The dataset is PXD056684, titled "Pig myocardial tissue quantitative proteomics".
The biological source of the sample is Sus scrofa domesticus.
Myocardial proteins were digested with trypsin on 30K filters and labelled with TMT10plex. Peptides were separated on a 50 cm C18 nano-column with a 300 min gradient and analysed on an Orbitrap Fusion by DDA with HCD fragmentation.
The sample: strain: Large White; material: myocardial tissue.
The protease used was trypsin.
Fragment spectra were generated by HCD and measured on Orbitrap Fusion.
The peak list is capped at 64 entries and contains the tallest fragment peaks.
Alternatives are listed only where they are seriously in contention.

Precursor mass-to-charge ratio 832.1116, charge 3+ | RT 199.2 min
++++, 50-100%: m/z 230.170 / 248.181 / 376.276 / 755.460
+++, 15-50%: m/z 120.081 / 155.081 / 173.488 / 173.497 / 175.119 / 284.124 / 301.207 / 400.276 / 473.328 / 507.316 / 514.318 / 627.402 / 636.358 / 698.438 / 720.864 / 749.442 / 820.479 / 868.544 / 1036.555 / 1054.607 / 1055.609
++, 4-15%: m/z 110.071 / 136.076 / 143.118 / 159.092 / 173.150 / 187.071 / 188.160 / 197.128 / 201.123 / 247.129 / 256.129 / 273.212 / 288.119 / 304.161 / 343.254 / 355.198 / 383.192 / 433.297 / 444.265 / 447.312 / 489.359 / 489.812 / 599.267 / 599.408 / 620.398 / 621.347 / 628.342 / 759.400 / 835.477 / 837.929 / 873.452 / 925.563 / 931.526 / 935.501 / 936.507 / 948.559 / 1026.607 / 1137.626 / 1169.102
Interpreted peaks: y1 (376.28); y2 (507.32); y3 (636.36); y4 (749.44); y5 (820.48); y6 (935.50); y7 (1036.56); y11++ (720.86); b1 (301.21); b2 (400.28); b3 (514.32); b4 (627.40); b5 (698.44); b6 (755.46); b7 (868.54); b8 (925.56); b9 (1054.61); a1 (273.21); a4 (599.41); a9 (1026.61); internal GEP (284.12); internal TDA (288.12); intact tag (230.17)
Top candidate: (tmt)-AVNIAGIGEPGEVTDAIEMK(tmt) + a sodium ion in place of a proton (+21.982 Da) (site open) [fairly high, 90%]